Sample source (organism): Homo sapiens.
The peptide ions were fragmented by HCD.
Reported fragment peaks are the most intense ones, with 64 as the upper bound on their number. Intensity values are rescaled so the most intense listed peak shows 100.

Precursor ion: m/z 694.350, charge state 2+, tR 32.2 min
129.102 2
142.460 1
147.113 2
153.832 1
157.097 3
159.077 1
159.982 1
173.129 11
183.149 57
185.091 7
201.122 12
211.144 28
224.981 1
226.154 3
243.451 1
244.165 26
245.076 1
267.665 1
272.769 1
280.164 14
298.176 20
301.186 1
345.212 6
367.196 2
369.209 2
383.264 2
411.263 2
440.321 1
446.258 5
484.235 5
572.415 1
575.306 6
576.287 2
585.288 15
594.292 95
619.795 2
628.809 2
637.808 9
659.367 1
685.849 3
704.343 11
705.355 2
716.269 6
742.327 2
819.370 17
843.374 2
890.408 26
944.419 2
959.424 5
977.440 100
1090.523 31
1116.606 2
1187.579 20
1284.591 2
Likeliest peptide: ISPLSADEETTPK
Confidence: confident
PTMs: none; Molecular formula: C59H98N14O24; Residues whose order the peaks leave open: none
Fragment annotation:
129.102 2 y1-H2O
142.460 1 ?
147.113 2 y1
153.832 1 ?
157.097 3 int. SP-CO
159.077 1 int. SA
159.982 1 ?
173.129 11 a2
183.149 57 int. PL-CO
185.091 7 int. SP
201.122 12 b2
211.144 28 int. PL
224.981 1 ?
226.154 3 y2-H2O
243.451 1 ?
244.165 26 y2
245.076 1 int. DE
267.665 1 ?
272.769 1 ?
280.164 14 b3-H2O
298.176 20 b3
301.186 1 ?
345.212 6 y3
367.196 2 ?
369.209 2 ?
383.264 2 a4
411.263 2 b4
440.321 1 ?
446.258 5 y4
484.235 5 ?
572.415 1 ?
575.306 6 y5
576.287 2 ?
585.288 15 y11-H2O^2
594.292 95 y11^2
619.795 2 ?
628.809 2 y12-H2O^2
637.808 9 y12^2
659.367 1 ?
685.849 3 ?
704.343 11 y6
705.355 2 ?
716.269 6 ?
742.327 2 ?
819.370 17 y7
843.374 2 ?
890.408 26 y8
944.419 2 ?
959.424 5 y9-H2O
977.440 100 y9
1090.523 31 y10
1116.606 2 ?
1187.579 20 y11
1284.591 2 ?